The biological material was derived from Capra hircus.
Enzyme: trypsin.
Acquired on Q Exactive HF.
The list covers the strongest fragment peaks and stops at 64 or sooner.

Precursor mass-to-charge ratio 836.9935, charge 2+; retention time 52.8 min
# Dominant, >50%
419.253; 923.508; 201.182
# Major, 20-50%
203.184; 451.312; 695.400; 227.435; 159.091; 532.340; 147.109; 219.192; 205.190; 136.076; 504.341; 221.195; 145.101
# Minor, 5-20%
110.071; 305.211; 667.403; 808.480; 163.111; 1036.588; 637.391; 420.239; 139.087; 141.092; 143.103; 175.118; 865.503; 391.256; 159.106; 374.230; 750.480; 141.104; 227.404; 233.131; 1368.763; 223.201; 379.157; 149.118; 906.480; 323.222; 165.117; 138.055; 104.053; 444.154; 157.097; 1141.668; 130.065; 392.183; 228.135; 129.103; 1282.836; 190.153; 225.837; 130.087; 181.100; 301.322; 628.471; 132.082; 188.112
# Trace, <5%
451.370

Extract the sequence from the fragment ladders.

Precursor: m/z 836.9935; charge: 2+; neutral mass: 1671.972 Da.

In the y series, reading runs from the C-terminus and begins at water plus a proton (19.018):
y1 451.312: +432.294 = K(+304.21)
y2 637.391: +186.079 = W
y3 750.480: +113.089 = L/I
y4 865.503: +115.023 = D
y6 1141.668: +276.165 = maybe L/I + Y; order not shown
Difference between MH+ and the last y ion: 531.31 = unidentified residues

b series read N-terminus first; origin at a proton (1.007):
b1 419.253: +418.246 = N with the terminal +304.21
b2 532.340: +113.087 = L/I
b3 695.400: +163.060 = Y
b4 808.480: +113.080 = L/I
b5 923.508: +115.028 = D
b6 1036.588: +113.080 = L/I
Gap from the last b ion to MH+ - H2O: 618.38 = maybe K(+304.21) + W; order not shown

The match is the peptide [iTRAQ8plex]-NLYLDLWK[iTRAQ8plex]. Its calculated mass is 1671.981 Da. Caveat: nothing in these steps tells L from I.

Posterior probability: 99%
Peak assignments: 136.076: immonium Y, 159.091: immonium W, 305.211: intact tag, 391.256: a1, 419.253: b1, 451.312: y1, 504.341: a2, 532.340: b2, 637.391: y2, 667.403: a3, 695.400: b3, 750.480: y3, 808.480: b4, 865.503: y4, 906.480: b5-NH3, 923.508: b5, 1036.588: b6, 1141.668: y6